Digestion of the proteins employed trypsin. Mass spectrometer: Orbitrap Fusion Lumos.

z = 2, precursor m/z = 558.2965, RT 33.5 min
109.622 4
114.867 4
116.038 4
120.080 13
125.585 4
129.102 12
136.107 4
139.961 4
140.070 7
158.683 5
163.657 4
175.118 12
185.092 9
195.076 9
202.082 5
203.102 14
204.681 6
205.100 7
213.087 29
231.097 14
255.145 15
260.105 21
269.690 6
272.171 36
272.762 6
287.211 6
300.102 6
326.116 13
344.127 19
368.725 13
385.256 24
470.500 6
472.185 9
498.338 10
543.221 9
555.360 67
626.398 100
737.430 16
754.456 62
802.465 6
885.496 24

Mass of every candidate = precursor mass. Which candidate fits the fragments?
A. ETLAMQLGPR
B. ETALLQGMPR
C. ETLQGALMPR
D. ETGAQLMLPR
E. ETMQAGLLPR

E, i.e. ETMQAGLLPR. Compare the matched b and y ions: 4 for A, 4 for B, 4 for C, 5 for D and 9 for E.

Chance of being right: 0.99
Peak assignments: 175.118: y1 | 272.171: y2 | 385.256: y3 | 498.338: y4 | 555.360: y5 | 626.398: y6 | 754.456: y7 | 885.496: y8 | 231.097: b2 | 255.145: y2-NH3 | 737.430: y7-NH3 | 213.087: b2-H2O | 344.127: b3-H2O | 472.185: b4-H2O | 543.221: b5-H2O | 203.102: a2 | 260.105: internal-MQ